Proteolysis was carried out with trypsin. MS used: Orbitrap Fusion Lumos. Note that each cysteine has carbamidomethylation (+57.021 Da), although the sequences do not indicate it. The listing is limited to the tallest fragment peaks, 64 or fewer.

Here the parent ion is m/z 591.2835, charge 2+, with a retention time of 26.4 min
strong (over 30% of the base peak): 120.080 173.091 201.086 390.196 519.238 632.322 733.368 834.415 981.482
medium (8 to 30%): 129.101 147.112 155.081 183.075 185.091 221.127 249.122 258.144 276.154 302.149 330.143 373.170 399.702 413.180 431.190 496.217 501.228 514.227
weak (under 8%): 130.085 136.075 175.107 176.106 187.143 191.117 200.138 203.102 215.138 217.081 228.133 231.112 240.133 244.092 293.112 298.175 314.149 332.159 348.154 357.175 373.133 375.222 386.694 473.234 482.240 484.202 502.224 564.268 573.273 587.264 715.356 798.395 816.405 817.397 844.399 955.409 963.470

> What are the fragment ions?
y1 +K at 147.112, y2 +E at 276.154, y3 +N at 390.196, y4 +E at 519.238, y5 +I at 632.322, y6 +T at 733.368, y7 +T at 834.415, y8 +F at 981.482, b2 +EA at 201.086, b3 +F at 348.154, y1-H2O at 129.101, y1-NH3 at 130.085, y2-H2O at 258.144, y3-NH3 at 373.170, y4-H2O at 501.228, y6-H2O at 715.356, y7-H2O at 816.405, y7-NH3 at 817.397, y8-H2O at 963.470, y8-H2O++ at 482.240, b2-H2O at 183.075, b3-H2O at 330.143, b4-H2O at 431.190, a2 at 173.091, internal-TT-CO at 175.107, internal-TT-H2O at 185.091, internal-TI-CO at 187.143, internal-TT at 203.102, internal-TI at 215.138, internal-FT-CO at 221.127, internal-FT-H2O at 231.112, internal-EN at 244.092, internal-FT at 249.122, internal-IEN at 357.175, internal-ENE at 373.133, imm(F) at 120.080

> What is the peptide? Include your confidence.
EAFTTIENEK
Est. probability: 0.99

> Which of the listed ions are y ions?
y1, y2, y3, y4, y5, y6, y7 and y8.

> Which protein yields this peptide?
Membrane protein insertase YidC (yidC, A5FHA5), residues 95 to 104.

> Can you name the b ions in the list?
b2 and b3.

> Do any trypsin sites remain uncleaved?
None were missed.